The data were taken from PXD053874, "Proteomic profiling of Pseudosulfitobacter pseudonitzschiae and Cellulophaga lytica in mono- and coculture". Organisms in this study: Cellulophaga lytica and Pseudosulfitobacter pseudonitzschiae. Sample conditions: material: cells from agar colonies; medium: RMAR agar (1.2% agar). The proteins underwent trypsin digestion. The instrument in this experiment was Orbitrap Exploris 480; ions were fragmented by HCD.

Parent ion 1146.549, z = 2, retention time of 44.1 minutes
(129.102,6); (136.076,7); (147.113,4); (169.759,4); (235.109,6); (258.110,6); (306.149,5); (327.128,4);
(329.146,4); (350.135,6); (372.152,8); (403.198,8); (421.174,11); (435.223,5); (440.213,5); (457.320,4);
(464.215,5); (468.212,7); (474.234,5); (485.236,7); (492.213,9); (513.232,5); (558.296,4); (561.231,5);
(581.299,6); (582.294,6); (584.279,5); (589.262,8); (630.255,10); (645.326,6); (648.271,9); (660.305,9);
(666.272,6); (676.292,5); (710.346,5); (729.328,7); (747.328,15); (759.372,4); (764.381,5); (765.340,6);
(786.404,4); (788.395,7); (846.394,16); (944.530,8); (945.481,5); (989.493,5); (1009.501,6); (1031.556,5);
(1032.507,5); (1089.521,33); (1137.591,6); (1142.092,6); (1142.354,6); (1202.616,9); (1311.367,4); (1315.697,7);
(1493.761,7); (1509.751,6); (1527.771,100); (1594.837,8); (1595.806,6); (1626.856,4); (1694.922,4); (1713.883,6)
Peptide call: AYADASSVPDLIGSVSNSFTYK (90%)
Modified residues: none
Formula: C102H154N24O36
Matched intensity: 61%
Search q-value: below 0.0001
Order not fixed by the main ion series: A1-Y2, P9-D10, F19-Y21
Peak identities: {"y1": 147.113, "y4": 558.296, "y5": 645.326, "y6": 759.372, "y7": 846.394, "y8": 945.481, "y9": 1032.507, "y10": 1089.521, "y11": 1202.616, "y12": 1315.697, "y14": 1527.771, "y14^2+": 764.381, "y15": 1626.856, "y16": 1713.883, "b2": 235.109, "b3": 306.149, "b4": 421.174, "b5": 492.213, "b7": 666.272, "b8": 765.340, "y1-H2O": 129.102, "y14-H2O": 1509.751, "b6-H2O": 561.231, "b7-H2O": 648.271, "b8-H2O": 747.328, "a5": 464.215, "int. ADA": 258.110, "int. YAD": 350.135, "imm. Y": 136.076}